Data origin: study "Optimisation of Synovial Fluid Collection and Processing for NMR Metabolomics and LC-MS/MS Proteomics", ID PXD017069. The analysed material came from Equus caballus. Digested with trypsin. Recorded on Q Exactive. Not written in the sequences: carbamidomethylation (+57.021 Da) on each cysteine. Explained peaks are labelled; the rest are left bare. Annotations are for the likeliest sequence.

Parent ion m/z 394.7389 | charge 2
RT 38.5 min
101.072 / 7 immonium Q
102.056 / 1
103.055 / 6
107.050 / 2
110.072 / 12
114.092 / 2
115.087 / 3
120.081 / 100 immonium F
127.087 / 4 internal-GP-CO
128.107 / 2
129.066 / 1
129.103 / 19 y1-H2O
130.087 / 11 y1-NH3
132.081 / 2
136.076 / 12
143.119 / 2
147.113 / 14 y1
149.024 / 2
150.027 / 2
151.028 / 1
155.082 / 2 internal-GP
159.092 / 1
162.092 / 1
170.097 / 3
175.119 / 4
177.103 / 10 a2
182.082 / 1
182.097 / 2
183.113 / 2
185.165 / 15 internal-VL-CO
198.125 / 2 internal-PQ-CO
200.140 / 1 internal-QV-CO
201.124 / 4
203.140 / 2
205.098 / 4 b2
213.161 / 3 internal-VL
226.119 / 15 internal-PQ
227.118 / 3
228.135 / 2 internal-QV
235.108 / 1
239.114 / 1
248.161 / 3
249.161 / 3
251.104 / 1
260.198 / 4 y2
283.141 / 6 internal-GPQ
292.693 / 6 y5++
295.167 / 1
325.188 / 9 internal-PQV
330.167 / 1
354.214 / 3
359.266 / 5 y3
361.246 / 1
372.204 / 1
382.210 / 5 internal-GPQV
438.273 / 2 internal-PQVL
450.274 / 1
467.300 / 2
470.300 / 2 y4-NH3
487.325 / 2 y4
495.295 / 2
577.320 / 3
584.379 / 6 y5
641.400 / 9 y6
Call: FGPQVLK - 99%
Chemical formula: C38H61N9O9; Theoretical neutral mass: 787.4592 Da; Precursor mass error: +5.1 ppm; Cleavages seen: 6 of 6